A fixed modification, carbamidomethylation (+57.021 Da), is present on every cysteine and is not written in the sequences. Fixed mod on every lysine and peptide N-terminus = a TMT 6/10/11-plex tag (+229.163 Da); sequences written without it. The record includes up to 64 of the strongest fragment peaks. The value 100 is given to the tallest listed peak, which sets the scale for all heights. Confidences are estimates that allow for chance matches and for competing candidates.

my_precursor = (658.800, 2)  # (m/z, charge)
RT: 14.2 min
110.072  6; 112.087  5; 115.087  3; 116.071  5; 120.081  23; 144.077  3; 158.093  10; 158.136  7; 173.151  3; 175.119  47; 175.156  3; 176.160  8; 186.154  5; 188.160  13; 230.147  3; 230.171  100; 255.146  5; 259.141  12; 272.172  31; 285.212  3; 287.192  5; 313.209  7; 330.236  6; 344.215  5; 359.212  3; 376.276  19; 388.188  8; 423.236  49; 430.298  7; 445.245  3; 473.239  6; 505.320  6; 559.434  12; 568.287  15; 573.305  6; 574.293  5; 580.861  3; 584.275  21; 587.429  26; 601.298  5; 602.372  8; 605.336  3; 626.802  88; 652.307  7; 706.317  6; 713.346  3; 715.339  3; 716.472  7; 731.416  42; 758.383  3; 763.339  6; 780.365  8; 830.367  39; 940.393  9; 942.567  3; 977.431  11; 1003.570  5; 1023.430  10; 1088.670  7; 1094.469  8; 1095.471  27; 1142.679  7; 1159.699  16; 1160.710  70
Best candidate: M(+15.99)CQGGDFTR - very strong, 99%
Elemental formula: C50[13C]4H86N15[15N]O18S2 | Share of listed intensity explained: 48% | Cleavages seen: 5 of 8 | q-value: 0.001 | Residues the ladder does not order: G4-D6, F7-T8
Peak annotations: 112.09 [immonium R-NH3]; 120.08 [immonium F]; 158.09 [y1-NH3+]; 175.12 [y1+]; 230.17 [intact tag]; 259.14 [y2-NH3+]; 423.24 [y3+]; 473.24 [b2-CH4SO+]; 601.30 [b3-CH4SO+]; 626.80 [p-CH4SO++]; 652.31 [y6+]; 715.34 [b5-CH4SO+]; 763.34 [y7-NH3+]; 780.37 [y7+]; 830.37 [b6-CH4SO+]; 940.39 [y8+]; 977.43 [b7-CH4SO+]; 1023.43 [b7-H2O+]

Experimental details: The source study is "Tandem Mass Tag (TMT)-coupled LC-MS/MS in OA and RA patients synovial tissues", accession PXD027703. Sample organism: Homo sapiens. Sample details: run type: fraction series; material: synovial tissue; mixed groups: rheumatoid arthritis pools and osteoarthritis pools; extract: high pH reversed-phase peptide fraction. Proteolytic enzyme: trypsin. Fragmentation: HCD; instrument: Q Exactive.